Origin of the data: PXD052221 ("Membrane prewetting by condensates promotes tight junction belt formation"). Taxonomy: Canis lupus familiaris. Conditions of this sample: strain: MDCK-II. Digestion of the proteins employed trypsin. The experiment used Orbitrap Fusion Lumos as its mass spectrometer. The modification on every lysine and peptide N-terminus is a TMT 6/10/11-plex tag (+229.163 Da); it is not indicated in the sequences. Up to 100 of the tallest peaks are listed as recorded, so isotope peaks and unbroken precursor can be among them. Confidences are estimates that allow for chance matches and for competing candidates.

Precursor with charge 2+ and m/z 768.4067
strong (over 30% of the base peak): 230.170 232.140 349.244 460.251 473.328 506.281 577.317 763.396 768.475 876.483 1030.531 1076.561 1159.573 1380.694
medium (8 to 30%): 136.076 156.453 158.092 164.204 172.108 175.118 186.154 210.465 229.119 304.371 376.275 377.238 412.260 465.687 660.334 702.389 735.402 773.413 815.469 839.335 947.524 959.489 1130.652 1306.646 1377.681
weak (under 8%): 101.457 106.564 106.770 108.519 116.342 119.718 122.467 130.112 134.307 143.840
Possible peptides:
* FEAWLAEVEGR, secure, 99%
Chemical formula: C68[13C]4H107N16[15N]O20
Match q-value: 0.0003
Fragment ions:
175.118: y1
232.140: y2
460.251: y4
660.334: y6
773.413: y7
959.489: y8
1030.531: y9
1159.573: y10
377.238: b1
506.281: b2
577.317: b3
763.396: b4
876.483: b5
947.524: b6
1076.561: b7
158.092: y1-NH3
349.244: a1
735.402: a4
229.119: EV internal
230.170: cleaved tag